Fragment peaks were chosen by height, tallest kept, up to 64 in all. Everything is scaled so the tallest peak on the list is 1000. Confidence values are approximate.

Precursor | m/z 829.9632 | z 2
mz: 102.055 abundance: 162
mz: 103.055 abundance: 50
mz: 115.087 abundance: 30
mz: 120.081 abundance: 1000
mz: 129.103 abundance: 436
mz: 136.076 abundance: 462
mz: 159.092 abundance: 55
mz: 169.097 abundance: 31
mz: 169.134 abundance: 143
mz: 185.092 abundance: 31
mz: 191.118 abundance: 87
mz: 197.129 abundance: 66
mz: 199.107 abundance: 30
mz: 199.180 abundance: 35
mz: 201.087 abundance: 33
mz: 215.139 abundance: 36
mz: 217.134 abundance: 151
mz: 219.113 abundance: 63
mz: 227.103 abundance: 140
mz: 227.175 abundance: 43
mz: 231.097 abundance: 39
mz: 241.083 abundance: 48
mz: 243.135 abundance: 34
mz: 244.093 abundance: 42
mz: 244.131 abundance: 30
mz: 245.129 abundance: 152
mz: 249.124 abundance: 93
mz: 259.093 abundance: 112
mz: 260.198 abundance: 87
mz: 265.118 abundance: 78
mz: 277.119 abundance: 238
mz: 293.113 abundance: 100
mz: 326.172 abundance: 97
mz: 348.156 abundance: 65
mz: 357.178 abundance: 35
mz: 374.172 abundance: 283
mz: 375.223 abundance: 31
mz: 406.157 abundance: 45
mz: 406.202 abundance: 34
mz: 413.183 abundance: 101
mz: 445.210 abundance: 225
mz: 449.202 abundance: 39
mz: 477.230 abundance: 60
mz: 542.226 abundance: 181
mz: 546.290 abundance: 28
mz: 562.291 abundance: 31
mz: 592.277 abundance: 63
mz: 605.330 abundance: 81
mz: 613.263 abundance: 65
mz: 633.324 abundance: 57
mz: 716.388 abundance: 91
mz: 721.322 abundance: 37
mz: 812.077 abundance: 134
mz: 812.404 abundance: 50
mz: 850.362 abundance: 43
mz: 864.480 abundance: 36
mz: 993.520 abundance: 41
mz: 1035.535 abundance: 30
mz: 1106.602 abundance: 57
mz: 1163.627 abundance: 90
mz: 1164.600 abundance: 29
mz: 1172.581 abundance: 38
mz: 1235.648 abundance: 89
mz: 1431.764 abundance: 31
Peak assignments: y2 (260.198); y3 (375.223); y9 (1035.535); y10 (1172.581); b2 (227.175); y1-H2O (129.103); a2 (199.180); imm E (102.055); imm F (120.081)
Sequence: LLLFHALFEEADIK - 0.90
Modifications: none | Elemental formula: C80H123N17O21 | Calculated mass: 1657.9079 Da | Precursor mass error: +2.4 ppm | Bonds covered: 5 of 13 | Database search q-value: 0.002 | Protein's organism: Bacillus subtilis | Precursor neutral mass: 1657.912 Da | Order taken from the database: L3-F4, A6-A11, I13-K14

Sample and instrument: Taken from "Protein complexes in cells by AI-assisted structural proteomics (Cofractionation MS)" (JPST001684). This sample is of Bacillus subtilis subsp. subtilis str. 168 origin. Sample conditions: strain: 168. Protease for the digest: trypsin. MS instrument: Q Exactive.